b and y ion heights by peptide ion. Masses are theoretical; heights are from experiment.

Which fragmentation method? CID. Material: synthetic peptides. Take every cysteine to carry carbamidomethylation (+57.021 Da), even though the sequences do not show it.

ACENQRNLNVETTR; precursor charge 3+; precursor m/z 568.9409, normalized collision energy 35
[175.119] 0.54 "y1"
[189.111] 0.04 "y3(2+)"
[232.075] 11.41 "b2"
[276.167] 1.60 "y2"
[303.166] 1.42 "y5(2+)"
[360.188] 1.55 "y6(2+)"
[361.118] 5.32 "b3"
[377.214] 13.12 "y3"
[380.164] 2.28 "b6(2+)"
[416.730] 1.92 "y7(2+)"
[437.185] 7.98 "b7(2+)"
[475.161] 2.06 "b4"
[493.727] 34.96 "b8(2+)"
[506.257] 55.91 "y4"
[550.749] 29.54 "b9(2+)"
[551.802] 19.48 "y9(2+)"
[600.283] 28.47 "b10(2+)"
[603.219] 2.15 "b5"
[605.325] 38.26 "y5"
[615.831] 6.29 "y10(2+)"
[664.804] 9.48 "b11(2+)"
[672.853] 30.20 "y11(2+)"
[715.328] 0.88 "b12(2+)"
[719.368] 44.07 "y6"
[737.374] 100.00 "y12(2+)"
[759.320] 2.13 "b6"
[765.852] 0.38 "b13(2+)"
[817.389] 2.82 "y13(2+)"
[832.452] 2.83 "y7"
[873.363] 3.67 "b7"
[946.495] 1.90 "y8"
[986.447] 2.74 "b8"
[1100.490] 0.59 "b9"
[1102.596] 0.09 "y9"
[1199.559] 0.06 "b10"

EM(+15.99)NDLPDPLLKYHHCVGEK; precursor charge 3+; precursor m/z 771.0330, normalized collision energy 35
[276.155] 0.18 "y2"
[277.085] 0.63 "b2"
[333.177] 0.95 "y3"
[365.171] 0.87 "y6(2+)"
[391.128] 0.39 "b3"
[432.245] 0.37 "y4"
[433.701] 0.45 "y7(2+)"
[506.155] 1.31 "b4"
[515.232] 1.12 "y8(2+)"
[579.280] 3.11 "y9(2+)"
[592.276] 1.98 "y5"
[619.239] 2.37 "b5"
[635.822] 0.82 "y10(2+)"
[641.821] 0.93 "b11(2+)"
[692.364] 1.04 "y11(2+)"
[716.292] 1.61 "b6"
[723.353] 2.64 "b12(2+)"
[729.335] 3.68 "y6"
[740.890] 24.24 "y12(2+)"
[791.882] 0.40 "b13(2+)"
[798.404] 1.97 "y13(2+)"
[831.319] 2.04 "b7"
[846.930] 100.00 "y14(2+)"
[860.412] 0.63 "b14(2+)"
[866.394] 1.13 "y7"
[903.472] 32.01 "y15(2+)"
[928.372] 0.19 "b8"
[940.427] 0.44 "b15(2+)"
[989.961] 0.58 "b16(2+)"
[1018.007] 16.19 "y17(2+)"
[1018.472] 16.19 "b17(2+)"
[1029.457] 1.25 "y8"
[1082.993] 2.02 "b18(2+)"
[1091.525] 0.58 "y18(2+)"
[1154.540] 0.36 "b10"
[1157.552] 0.52 "y9"
[1270.636] 0.17 "y10"
[1282.635] 0.23 "b11"

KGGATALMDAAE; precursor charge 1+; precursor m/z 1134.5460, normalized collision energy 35
[314.182] 0.05 "b4"
[405.162] 0.31 "y4"
[415.230] 2.58 "b5"
[486.267] 8.48 "b6"
[536.202] 1.30 "y5"
[599.351] 18.03 "b7"
[649.286] 1.85 "y6"
[720.323] 1.18 "y7"
[730.392] 30.88 "b8"
[821.371] 1.32 "y8"
[845.419] 87.06 "b9"
[892.408] 0.59 "y9"
[916.456] 50.39 "b10"
[949.430] 1.85 "y10"
[987.493] 100.00 "b11"
[1006.451] 7.54 "y11"